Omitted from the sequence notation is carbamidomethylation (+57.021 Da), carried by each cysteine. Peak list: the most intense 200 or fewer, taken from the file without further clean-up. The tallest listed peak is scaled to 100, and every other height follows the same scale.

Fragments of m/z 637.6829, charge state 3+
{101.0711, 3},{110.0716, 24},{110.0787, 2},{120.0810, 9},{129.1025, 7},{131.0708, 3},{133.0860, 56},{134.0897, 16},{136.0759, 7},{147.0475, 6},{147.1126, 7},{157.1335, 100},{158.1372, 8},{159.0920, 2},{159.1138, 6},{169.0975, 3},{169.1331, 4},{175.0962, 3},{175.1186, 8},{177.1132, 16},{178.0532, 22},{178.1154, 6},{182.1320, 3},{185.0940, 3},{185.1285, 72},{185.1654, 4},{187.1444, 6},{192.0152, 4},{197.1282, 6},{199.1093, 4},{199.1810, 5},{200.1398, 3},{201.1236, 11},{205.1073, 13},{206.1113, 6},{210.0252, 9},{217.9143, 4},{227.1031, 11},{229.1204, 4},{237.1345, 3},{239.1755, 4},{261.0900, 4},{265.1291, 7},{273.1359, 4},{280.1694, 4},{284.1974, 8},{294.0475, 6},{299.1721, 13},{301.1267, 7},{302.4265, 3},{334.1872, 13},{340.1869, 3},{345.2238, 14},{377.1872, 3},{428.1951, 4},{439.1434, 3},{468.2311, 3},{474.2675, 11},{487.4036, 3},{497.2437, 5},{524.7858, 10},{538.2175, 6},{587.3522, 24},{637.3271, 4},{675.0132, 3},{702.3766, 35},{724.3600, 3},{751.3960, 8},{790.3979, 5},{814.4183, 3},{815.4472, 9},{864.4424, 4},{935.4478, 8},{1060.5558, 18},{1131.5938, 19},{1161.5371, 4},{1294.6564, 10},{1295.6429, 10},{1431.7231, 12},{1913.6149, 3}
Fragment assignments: 175.1186 y1+; 345.2238 y3+; 474.2675 y4+; 587.3522 y5+; 702.3766 y6+; 815.4472 y7+; 1060.5558 y10+; 1131.5938 y11+; 1294.6564 y12+; 1431.7231 y13+; 814.4183 y15++; 185.1285 b2+; 284.1974 b3+; 229.1204 y4-NH3++; 157.1335 a2+; 169.1331 int. VP-CO; 197.1282 int. VP; 237.1345 int. VH; 273.1359 int. HY-CO; 301.1267 int. HY; 334.1872 int. PVH; 110.0716 H immonium; 136.0759 Y immonium; 158.1372 a2+ isotope
Shortlist:
1) AIVPVHYAGSTLDLEGLR 0.99
Explained intensity: 52%
Cleavages seen: 12 of 17
Observed mass: 1910.027 Da
Stretches of unproven order: A1-I2, P4-V5, G9-T11, G16-L17

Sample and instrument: Digestion of the proteins employed trypsin. Recorded on Orbitrap Fusion. Note that fragments of known charge are reported as if singly charged.